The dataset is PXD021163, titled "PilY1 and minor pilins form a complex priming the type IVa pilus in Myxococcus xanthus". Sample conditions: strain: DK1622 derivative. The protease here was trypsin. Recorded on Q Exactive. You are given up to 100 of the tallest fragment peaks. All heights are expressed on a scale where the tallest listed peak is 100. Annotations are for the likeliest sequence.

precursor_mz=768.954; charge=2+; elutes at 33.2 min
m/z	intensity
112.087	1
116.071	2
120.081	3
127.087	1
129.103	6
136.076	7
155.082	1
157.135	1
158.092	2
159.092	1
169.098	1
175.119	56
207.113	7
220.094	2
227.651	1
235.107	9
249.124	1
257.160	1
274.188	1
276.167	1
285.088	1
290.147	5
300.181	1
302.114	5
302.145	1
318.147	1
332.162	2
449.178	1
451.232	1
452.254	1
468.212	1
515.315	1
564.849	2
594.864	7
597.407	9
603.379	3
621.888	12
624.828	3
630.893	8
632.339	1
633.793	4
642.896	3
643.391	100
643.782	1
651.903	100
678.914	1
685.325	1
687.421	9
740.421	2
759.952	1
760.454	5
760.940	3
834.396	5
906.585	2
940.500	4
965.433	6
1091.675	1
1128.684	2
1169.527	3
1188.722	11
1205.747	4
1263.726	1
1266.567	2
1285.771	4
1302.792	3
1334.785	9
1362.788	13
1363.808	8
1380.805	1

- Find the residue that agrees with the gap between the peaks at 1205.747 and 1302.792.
  Subtraction gives 97.045, which matches the residue mass of proline (P) (97.053).

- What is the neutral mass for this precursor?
  First m/z − 1.00728, then × 2: 1535.893 Da.

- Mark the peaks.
  175.119: y1, 274.188: y2, 597.407: y5, 1205.747: y11, 603.379: y11^2, 1302.792: y12, 651.903: y12^2, 687.421: y13^2, 235.107: b2, 332.162: b3, 685.325: b7, 940.500: b9, 1263.726: b12, 1362.788: b13, 158.092: y1-NH3, 257.160: y2-NH3, 906.585: y8-NH3, 1091.675: y10-NH3, 1188.722: y11-NH3, 594.864: y11-NH3^2, 1285.771: y12-NH3, 643.391: y12-NH3^2, 678.914: y13-NH3^2, 207.113: a2, 1334.785: a13, 759.952: parent-H2O^2, 127.087: int PG-CO, 155.082: int PG, 169.098: int AP, 451.232: int PPGQA, 112.087: immonium R-NH3, 136.076: immonium Y

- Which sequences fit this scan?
  YAPPGQAVRPLLVR
Probability: 99%

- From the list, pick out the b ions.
  b2, b3, b7, b9, b12 and b13.

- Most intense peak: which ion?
  m/z 651.903 is identified as y12^2, representing the last 12 residues (PPGQAVRPLLVR), charge 2+.

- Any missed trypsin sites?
  Zero missed sites.